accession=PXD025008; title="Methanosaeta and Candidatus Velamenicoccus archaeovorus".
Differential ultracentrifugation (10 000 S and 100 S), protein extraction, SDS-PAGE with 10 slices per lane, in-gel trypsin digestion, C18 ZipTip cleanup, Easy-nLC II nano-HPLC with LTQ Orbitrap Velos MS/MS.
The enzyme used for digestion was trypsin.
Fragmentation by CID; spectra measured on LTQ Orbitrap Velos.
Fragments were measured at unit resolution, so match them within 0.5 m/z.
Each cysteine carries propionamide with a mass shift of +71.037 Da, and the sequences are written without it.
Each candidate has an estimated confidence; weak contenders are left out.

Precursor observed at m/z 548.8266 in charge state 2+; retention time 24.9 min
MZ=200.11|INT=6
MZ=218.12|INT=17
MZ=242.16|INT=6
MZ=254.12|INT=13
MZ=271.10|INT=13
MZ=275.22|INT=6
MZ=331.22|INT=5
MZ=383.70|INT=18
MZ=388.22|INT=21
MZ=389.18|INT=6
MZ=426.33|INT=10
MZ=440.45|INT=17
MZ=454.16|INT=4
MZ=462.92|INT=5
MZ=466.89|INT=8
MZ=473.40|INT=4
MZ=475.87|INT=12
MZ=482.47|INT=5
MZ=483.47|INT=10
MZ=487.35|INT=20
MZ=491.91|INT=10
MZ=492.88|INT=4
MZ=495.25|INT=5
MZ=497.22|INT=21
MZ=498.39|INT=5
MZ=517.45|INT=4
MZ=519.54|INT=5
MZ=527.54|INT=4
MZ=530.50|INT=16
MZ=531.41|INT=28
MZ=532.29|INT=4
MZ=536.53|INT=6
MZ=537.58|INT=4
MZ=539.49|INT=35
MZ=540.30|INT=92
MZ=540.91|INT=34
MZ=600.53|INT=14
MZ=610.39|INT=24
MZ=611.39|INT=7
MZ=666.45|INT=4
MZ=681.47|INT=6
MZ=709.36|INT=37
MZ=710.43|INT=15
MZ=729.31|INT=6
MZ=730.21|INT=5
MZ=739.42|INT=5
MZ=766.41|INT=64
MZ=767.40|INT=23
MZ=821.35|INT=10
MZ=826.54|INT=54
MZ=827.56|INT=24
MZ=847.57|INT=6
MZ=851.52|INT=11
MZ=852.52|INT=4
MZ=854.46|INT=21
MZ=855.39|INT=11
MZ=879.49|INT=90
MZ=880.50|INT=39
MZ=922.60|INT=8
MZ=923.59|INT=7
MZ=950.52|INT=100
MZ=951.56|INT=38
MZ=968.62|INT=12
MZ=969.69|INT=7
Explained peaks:
* 950.52 = b9
* 879.49 = b8
* 766.41 = b7
* 826.54 = y8
* 880.50 = b8 isotope
* 951.56 = b9 isotope
* 709.36 = b6
* 539.49 = p-H2O^2
* 610.39 = b5
* 827.56 = y8 isotope
* 767.40 = b7 isotope
* 388.22 = y4
* 497.22 = b4
* 487.35 = y5
* 383.70 = b7^2
* 218.12 = y2
* 440.45 = b8^2
* 710.43 = b6 isotope
* 600.53 = y6
* 254.12 = b2-NH3
* 271.10 = b2
* 475.87 = b9^2
* 851.52 = a8
* 491.91 = y9^2
* 611.39 = b5 isotope
* 681.47 = a6
* 389.18 = y4 isotope
* 200.11 = y2-H2O
* 331.22 = y3
* 498.39 = b4 isotope
Putative peptide: NRPEIVGLAK (secure, 99%)
Monoisotopic mass: 1095.6400 Da
Error: -1.3 ppm
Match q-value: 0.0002